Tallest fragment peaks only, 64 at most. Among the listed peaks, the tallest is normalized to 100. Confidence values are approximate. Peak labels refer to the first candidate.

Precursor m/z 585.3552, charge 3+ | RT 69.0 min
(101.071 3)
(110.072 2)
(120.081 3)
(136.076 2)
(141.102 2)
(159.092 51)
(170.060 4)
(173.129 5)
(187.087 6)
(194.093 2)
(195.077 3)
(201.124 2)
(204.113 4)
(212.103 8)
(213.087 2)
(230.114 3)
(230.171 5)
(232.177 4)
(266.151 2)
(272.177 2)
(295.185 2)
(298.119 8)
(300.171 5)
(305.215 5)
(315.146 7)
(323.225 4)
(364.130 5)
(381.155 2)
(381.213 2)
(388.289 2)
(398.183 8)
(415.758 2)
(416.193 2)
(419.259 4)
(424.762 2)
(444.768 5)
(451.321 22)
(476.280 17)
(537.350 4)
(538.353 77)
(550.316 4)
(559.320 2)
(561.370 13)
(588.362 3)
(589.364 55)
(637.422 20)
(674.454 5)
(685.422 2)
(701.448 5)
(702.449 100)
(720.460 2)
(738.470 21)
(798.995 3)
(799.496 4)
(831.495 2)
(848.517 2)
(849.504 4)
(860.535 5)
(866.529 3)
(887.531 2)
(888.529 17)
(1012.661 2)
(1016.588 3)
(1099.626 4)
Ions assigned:
imm Q 101.071
imm W 159.092
int. TV-28 173.129
int. TV 201.124
int. QT-18 212.103
int. QT 230.114
int. LW-28 272.177
int. LW 300.171
tag ion 305.215
int. WQ 315.146
int. WQT-18 398.183
int. WQT 416.193
b1 419.259
y5-18^2+ 424.762
y1 451.321
b2 476.280
y2 538.353
a3 561.370
b3 589.364
y3 637.422
a4 674.454
b4-17 685.422
b4 702.449
y4-18 720.460
y4 738.470
y5-18 848.517
y5-17 849.504
a5 860.535
y5 866.529
b5 888.529
b6 1016.588
b7-18 1099.626
Best match: (tmtpro)-NGILWQTVSK(tmtpro)
ID confidence: 99%
Chemical formula: C68[13C]14H134N16[15N]4O21 | Source protein: Titin (Ttn, A2ASS6) | Location: 23090-23099 | Order not shown by the fragments: none

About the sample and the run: The specimen is from Mus musculus. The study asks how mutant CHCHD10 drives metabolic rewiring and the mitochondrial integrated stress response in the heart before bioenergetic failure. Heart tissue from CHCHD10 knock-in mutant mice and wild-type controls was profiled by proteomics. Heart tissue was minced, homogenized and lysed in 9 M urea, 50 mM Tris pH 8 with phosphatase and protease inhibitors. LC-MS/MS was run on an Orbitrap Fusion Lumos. Recorded for this sample: material: heart. Protein cleavage by trypsin. Instrument: Orbitrap Fusion Lumos; fragmentation: HCD.